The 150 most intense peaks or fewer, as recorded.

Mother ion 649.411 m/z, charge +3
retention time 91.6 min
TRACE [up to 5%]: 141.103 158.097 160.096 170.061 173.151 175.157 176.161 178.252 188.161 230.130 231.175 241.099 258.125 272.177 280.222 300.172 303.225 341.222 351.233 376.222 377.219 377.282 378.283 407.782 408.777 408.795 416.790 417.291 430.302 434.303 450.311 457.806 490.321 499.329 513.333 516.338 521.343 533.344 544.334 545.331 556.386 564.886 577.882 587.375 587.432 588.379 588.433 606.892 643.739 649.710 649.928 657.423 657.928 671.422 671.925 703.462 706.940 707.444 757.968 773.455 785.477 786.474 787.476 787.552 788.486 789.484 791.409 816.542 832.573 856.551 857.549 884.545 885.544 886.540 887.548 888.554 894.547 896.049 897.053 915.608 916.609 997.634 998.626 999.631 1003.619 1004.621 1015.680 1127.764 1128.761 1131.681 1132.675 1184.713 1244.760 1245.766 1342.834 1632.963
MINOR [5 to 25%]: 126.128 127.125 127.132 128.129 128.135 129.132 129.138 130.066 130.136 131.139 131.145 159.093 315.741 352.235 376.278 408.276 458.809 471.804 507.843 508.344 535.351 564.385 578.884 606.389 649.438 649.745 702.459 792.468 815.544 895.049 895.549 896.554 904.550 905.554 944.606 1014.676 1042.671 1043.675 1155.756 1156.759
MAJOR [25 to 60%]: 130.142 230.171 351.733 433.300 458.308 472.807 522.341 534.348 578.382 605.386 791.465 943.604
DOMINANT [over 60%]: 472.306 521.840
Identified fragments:
y1 +K(tmt) 376.278
y2 +G 433.300
y3 +T 534.348
y4 +A 605.386
y5 +W 791.465
y6 +I 904.550
y7 +V 1003.619
y8 +Q 1131.681
y9 +I 1244.760
b1 +(tmt)-K(tmt) 587.432
b2 +D 702.459
b2++ 351.733
b3 +I 815.544
b3++ 408.276
b4 +Q 943.604
b4++ 472.306
b5 +V 1042.671
b5++ 521.840
b6 +I 1155.756
b6++ 578.382
b7++ +W 671.422
b8++ +A 706.940
y3-H2O 516.338
y4-H2O 587.375
y5-H2O 773.455
y6-H2O 886.540
a3 787.552
a4 915.608
a5 1014.676
a6 1127.764
precursor-NH3+++ 643.739
int. WA-CO 230.130
int. WA 258.125
int. IW-CO 272.177
int. IW 300.172
int. IQV 341.222
imm W 159.093
tag ion 230.171
tag reporter 126.128
tag reporter 127.125
tag reporter 127.132
tag reporter 128.129
tag reporter 128.135
tag reporter 129.132
tag reporter 129.138
tag reporter 130.136
tag reporter 130.142
tag reporter 131.139
tag reporter 131.145
imm W isotope 160.096
tag ion isotope 231.175
b2++ isotope 352.235
y1 isotope 377.282
b3++ isotope 408.777
y2 isotope 434.303
b4++ isotope 472.807
b5++ isotope 522.341
y3 isotope 535.351
b6++ isotope 578.884
y4-H2O isotope 588.379
b1 isotope 588.433
y4 isotope 606.389
b7++ isotope 671.925
b2 isotope 703.462
b8++ isotope 707.444
y5 isotope 792.468
b3 isotope 816.542
y6-H2O isotope 887.548
y6-H2O 2nd isotope 888.554
y6 isotope 905.554
a4 isotope 916.609
b4 isotope 944.606
y7 isotope 1004.621
a5 isotope 1015.680
b5 isotope 1043.675
a6 isotope 1128.761
y8 isotope 1132.675
b6 isotope 1156.759
y9 isotope 1245.766
Sequences that fit:
1. (tmt)-K(tmt)DIQVIWATGK(tmt) (very strong, 99%)
PTMs: a TMT 6/10/11-plex tag on the N-terminus, a TMT 6/10/11-plex tag on K1 and a TMT 6/10/11-plex tag on K11
Molecular formula: C82[13C]12H155N18[15N]3O22
Calculated monoisotopic mass: 1945.1969 Da
Matched intensity: 80%
Cleavages seen: 10 of 10
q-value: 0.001
From protein: UDP-N-acetylglucosamine--N-acetylmuramyl-(pentapeptide) pyrophosphoryl-undecaprenol N-acetylglucosamine transferase (murG, B8FT56)
Protein positions: 217-227
Species: Desulfitobacterium hafniense
Measured neutral mass: 1945.211 Da
Stretches of unproven order: none

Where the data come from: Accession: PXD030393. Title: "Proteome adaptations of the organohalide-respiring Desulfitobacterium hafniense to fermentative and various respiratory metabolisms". Species of origin: Desulfitobacterium hafniense DCB-2. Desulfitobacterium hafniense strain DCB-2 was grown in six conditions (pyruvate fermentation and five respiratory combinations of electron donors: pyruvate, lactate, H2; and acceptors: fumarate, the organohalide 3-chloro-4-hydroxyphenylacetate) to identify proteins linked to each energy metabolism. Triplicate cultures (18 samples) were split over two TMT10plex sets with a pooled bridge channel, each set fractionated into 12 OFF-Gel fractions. The sample: strain: DCB-2; material: cells; extract: OFF-Gel peptide fraction; fraction: 11. Digestion was done with trypsin. Acquired on Orbitrap Fusion Lumos with HCD.